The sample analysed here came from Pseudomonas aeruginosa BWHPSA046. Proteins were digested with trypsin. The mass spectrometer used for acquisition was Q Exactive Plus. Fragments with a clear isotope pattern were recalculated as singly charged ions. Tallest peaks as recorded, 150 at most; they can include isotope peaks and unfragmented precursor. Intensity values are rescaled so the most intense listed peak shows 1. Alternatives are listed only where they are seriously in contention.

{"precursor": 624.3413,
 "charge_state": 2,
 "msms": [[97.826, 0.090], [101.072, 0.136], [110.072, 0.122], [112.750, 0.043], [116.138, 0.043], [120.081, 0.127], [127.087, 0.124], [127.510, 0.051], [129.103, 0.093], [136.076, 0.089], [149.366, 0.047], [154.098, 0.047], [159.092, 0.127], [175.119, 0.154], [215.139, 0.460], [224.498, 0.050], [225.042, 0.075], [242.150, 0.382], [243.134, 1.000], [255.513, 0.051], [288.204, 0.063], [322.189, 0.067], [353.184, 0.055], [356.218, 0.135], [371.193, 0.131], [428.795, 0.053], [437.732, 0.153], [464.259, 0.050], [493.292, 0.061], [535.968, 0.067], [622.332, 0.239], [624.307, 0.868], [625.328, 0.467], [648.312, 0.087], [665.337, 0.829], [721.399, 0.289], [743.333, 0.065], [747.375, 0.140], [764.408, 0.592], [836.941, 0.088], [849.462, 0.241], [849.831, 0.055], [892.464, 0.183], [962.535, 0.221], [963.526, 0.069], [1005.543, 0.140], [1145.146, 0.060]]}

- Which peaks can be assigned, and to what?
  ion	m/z
y1	175.119
y2	322.189
y3	493.292
y5	665.337
y6	764.408
y7	892.464
y8	1005.543
b2	243.134
b3	356.218
y5-NH3	648.312
y6-NH3	747.375
y7-H2O²⁺	437.732
a2	215.139
int LQ	242.150
int ELQ-H2O	353.184
int ELQ	371.193
immonium Q	101.072
immonium F	120.081

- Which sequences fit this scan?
  IELQVGDK[Carbamyl]FR [probable, 90%]

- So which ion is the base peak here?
  That's b2 at m/z 243.134, in other words the first 2 residues (IE), charge 1+.

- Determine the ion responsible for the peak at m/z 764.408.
  The peak at m/z 764.408 is y6: the last 6 residues (VGDKFR), charge 1+.